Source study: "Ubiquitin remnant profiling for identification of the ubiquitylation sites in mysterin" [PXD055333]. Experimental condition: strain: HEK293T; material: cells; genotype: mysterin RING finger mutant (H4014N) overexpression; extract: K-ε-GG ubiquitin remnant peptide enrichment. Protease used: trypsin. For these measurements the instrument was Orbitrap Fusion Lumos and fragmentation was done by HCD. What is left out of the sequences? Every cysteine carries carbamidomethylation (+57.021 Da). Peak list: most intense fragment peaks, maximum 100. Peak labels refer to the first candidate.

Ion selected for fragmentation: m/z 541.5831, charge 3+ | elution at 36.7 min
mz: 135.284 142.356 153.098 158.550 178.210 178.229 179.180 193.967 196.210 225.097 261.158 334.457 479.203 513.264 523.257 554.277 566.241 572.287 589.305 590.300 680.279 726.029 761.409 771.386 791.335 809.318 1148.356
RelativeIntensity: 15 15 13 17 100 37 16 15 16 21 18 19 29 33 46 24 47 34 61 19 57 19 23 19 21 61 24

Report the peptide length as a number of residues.
Peptide length = 13 residues.

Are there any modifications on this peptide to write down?
Yes. Modification entry: a diglycine remnant of ubiquitin on K6.

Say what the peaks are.
225.097 -> b2 | 479.203 -> y4 | 554.277 -> b5-H2O | 566.241 -> y5 | 572.287 -> b5 | 680.279 -> y6 | 809.318 -> y7

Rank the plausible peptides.
- HSISFK(gg)ENSSCGR (confidence 0.99)

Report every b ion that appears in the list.
b2 and b5.

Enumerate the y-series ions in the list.
y4, y5, y6 and y7.

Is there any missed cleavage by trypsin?
The peptide contains none.